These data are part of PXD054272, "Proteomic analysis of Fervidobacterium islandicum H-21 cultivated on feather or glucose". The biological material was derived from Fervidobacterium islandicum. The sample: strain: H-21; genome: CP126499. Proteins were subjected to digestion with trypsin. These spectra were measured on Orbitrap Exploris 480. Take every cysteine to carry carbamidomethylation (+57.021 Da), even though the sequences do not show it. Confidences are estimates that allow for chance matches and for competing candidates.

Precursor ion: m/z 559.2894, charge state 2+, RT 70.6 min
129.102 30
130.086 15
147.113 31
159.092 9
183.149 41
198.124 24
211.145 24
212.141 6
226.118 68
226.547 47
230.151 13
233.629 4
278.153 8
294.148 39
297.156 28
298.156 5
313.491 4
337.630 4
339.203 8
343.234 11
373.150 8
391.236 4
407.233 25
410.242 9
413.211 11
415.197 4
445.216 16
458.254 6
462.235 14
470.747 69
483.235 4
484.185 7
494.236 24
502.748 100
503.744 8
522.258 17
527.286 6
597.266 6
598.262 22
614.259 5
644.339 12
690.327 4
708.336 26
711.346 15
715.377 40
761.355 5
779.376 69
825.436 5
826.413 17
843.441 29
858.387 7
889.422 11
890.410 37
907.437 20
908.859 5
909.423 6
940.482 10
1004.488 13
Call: LPQAWDIM[+15.9949]K (99%)
Mods: oxidation on M8; Chemical formula: C51H80N12O14S; Calculated monoisotopic mass: 1116.5638 Da; Precursor mass error: +0.4 ppm; Intensity explained: 83%; Protein match: S8 family serine peptidase (NA23_05775, A0AAI8CLQ9); Location: 136-144; Precursor neutral mass: 1116.564 Da
Assignments:
ion	m/z
y1+	147.113
y2+	294.148
y3+	407.233
y4+	522.258
y5+	708.336
y6+	779.376
y7+	907.437
y8+	1004.488
y8++	502.748
b2+	211.145
b3+	339.203
b4+	410.242
b6+	711.346
y1-H2O+	129.102
y1-NH3+	130.086
y2-CH4SO+	230.151
y3-CH4SO+	343.234
y5-CH4SO+	644.339
y5-H2O+	690.327
y6-CH4SO+	715.377
y6-H2O+	761.355
y7-CH4SO+	843.441
y7-H2O+	889.422
y7-NH3+	890.410
y7-H2O++	445.216
y8-CH4SO++	470.747
y8-NH3++	494.236
a2+	183.149
internal PQ-CO	198.124
internal PQ	226.118
internal PQA	297.156
internal AWD	373.150
internal WDI	415.197
internal PQAW	483.235
internal PQAWD	598.262
W immonium	159.092